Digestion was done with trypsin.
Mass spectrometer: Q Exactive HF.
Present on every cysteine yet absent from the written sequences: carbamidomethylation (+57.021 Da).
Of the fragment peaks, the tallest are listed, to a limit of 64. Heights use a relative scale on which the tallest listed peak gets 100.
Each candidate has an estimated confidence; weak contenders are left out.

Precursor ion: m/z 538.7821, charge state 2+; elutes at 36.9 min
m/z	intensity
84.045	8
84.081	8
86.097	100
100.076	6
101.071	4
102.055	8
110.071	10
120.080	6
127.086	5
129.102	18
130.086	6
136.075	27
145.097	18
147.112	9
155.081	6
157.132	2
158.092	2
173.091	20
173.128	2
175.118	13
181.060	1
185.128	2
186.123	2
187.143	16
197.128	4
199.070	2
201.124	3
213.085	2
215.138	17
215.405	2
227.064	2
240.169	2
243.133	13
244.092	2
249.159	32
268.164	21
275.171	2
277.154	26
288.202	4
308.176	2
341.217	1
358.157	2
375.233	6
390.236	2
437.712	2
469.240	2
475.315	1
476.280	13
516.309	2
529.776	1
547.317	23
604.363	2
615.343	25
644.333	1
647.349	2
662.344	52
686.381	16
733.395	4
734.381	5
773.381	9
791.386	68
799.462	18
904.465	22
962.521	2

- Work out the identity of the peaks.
  y1 175.118 | y2 288.202 | y3 375.233 | y4 476.280 | y5 547.317 | y6 662.344 | y7 791.386 | y8 904.465 | b2 173.091 | y1-NH3 158.092 | y6-H2O 644.333 | y7-H2O 773.381 | b2-H2O 155.081 | b3-H2O 268.164 | a2 145.097 | parent-H2O^2+ 529.776 | int. SI-CO 173.128 | int. TI-CO 187.143 | int. TI-H2O 197.128 | int. SI 201.124 | int. TI 215.138 | int. IE 243.133 | int. IED 358.157 | imm(E-H2O) 84.045 | imm(L/I) 86.097 | imm(E) 102.055

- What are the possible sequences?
  ATIEDATSIR
Confidence: 0.99
Also possible: none found

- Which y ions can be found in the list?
  y1, y2, y3, y4, y5, y6, y7 and y8.

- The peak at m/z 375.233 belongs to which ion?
  Identity of m/z 375.233: y3 - the last 3 residues (SIR), charge 1+.

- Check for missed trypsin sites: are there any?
  Missed cleavages: none.

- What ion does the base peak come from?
  m/z 86.097 is assigned as imm(L/I), that is, the immonium ion of leucine or isoleucine.